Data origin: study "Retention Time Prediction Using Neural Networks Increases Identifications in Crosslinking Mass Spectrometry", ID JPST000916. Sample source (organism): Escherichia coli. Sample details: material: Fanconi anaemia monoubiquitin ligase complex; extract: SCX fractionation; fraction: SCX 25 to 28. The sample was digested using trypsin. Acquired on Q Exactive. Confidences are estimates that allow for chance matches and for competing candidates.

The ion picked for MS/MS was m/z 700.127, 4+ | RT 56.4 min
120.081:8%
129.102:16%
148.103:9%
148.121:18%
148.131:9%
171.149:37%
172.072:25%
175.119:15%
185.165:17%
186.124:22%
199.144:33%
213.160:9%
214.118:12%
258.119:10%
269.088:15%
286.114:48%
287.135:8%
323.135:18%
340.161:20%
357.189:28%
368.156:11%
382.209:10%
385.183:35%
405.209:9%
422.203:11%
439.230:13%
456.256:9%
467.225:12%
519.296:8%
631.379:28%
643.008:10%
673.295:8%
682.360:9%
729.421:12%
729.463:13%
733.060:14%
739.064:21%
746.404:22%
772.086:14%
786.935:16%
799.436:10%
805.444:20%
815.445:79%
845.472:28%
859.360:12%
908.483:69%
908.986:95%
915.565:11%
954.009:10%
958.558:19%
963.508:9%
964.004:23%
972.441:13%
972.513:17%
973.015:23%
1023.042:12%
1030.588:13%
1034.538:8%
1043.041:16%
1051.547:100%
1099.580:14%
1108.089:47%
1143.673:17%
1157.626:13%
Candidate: GNNVVVLGTQWGDEGKGKIVDLLTER
Reliability: almost certain, 99%
PTMs: none
Monoisotopic mass: 2796.4770 Da
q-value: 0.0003
Stretches of unproven order: G1-N2, E14-K16, G17-K18, T24-E25
Peak labels:
175.119: y1
405.209: y3
631.379: y5
746.404: y6
845.472: y7
958.558: y8
1143.673: y10
729.421: y13^2
786.935: y14^2
815.445: y15^2
908.483: y16^2
972.513: y17^2
1023.042: y18^2
682.360: y18^3
1051.547: y19^2
1108.089: y20^2
739.064: y20^3
1157.626: y21^2
772.086: y21^3
172.072: b2
286.114: b3
385.183: b4
287.135: y2-NH3
963.508: y17-H2O^2
964.004: y17-NH3^2
1043.041: y19-NH3^2
1099.580: y20-NH3^2
269.088: b3-NH3
368.156: b4-NH3
467.225: b5-NH3
258.119: a3
357.189: a4
171.149: int(VV-CO)
185.165: int(VL-CO)
186.124: int(GK)
199.144: int(VV)
213.160: int(VL)
214.118: int(NV)
908.986: y16^2 iso1
973.015: y17^2 iso1